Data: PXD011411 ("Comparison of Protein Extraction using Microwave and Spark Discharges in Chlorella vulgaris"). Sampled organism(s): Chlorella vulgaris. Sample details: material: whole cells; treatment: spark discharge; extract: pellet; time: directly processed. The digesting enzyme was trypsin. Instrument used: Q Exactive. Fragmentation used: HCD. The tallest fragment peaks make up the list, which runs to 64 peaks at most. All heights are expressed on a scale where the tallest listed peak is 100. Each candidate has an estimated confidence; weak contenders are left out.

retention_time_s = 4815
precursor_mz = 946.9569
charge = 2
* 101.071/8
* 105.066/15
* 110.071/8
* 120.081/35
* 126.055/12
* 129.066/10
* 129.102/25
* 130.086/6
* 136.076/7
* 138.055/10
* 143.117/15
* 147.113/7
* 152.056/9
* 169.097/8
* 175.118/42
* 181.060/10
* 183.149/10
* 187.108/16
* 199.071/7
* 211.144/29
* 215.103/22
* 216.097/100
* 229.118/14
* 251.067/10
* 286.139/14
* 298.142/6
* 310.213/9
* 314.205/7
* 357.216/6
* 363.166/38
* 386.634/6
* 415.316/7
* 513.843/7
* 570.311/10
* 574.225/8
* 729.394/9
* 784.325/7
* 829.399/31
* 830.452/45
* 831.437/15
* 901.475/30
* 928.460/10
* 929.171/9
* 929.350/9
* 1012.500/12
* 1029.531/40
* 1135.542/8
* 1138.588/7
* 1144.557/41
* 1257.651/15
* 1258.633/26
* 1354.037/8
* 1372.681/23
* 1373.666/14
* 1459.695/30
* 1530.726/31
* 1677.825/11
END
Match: SQFASDLDQATQNQLAR (99%)
Modified residues: none
Theoretical neutral mass: 1891.9024 Da
Precursor error: -1.7 ppm
Backbone bonds with an ion: 11 of 16
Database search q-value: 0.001
Precursor neutral mass: 1891.899 Da
Order taken from the database: S1-Q2, Q12-A16
Fragment matches: 175.12 = y1 +R, 729.39 = y6, 830.45 = y7 +T, 901.48 = y8 +A, 1029.53 = y9 +Q, 1144.56 = y10 +D, 1257.65 = y11 +L, 1372.68 = y12 +D, 1459.70 = y13 +S, 1530.73 = y14 +A, 1677.83 = y15 +F, 216.10 = b2 +SQ, 363.17 = b3 +F, 1012.50 = y9-NH3, 199.07 = b2-NH3, 229.12 = DL internal, 101.07 = immonium Q, 120.08 = immonium F